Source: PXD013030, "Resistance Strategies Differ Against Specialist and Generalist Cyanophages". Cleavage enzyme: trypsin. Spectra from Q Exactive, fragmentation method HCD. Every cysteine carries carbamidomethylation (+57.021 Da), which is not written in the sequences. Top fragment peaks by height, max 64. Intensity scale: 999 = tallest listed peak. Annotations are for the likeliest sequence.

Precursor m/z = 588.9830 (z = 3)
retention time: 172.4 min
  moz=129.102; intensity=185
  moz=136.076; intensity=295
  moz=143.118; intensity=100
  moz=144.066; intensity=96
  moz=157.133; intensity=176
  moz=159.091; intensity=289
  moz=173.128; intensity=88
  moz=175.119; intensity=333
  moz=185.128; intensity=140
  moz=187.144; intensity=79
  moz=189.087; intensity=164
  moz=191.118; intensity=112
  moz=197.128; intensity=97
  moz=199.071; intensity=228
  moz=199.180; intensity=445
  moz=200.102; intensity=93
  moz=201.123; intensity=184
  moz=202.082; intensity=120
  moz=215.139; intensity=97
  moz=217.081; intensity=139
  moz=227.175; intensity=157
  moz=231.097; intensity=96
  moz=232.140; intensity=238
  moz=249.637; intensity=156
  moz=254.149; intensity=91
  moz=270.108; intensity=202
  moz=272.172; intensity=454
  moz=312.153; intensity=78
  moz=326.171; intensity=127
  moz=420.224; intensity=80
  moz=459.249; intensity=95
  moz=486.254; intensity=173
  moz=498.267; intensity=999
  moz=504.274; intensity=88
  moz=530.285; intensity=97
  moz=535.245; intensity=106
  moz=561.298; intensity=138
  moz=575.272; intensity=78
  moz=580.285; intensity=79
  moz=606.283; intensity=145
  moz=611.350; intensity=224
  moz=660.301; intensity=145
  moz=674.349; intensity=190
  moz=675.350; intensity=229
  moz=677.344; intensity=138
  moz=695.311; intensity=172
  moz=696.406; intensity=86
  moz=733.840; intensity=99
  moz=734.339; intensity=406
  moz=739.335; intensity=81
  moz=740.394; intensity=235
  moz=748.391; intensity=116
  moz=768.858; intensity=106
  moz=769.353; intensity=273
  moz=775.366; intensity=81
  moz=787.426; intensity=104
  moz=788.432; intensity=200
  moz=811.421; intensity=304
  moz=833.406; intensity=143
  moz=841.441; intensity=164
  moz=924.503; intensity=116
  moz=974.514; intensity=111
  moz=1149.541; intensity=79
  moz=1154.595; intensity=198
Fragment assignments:
| m/z | ion |
|---|---|
| 175.119 | y1 |
| 249.637 | y4²⁺ |
| 272.172 | y2 |
| 326.171 | DLP internal |
| 486.254 | b4 |
| 498.267 | y4 |
| 504.274 | b9-H2O²⁺ |
| 611.350 | y5 |
| 674.349 | b12-NH3²⁺ |
| 740.394 | y6 |
| 811.421 | b7 |
| 841.441 | y7 |
| 924.503 | b8 |
| 1154.595 | b10 |
First choice: KEDLPIDLTEIPEPR
Confidence: almost certain
Close rivals: none in contention
PTMs: none
Calculated monoisotopic mass: 1763.9305 Da
Precursor mass error: -1.9 ppm
Explained intensity: 34%
Bonds covered: 8 of 14
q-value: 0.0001
Neutral mass: 1763.927 Da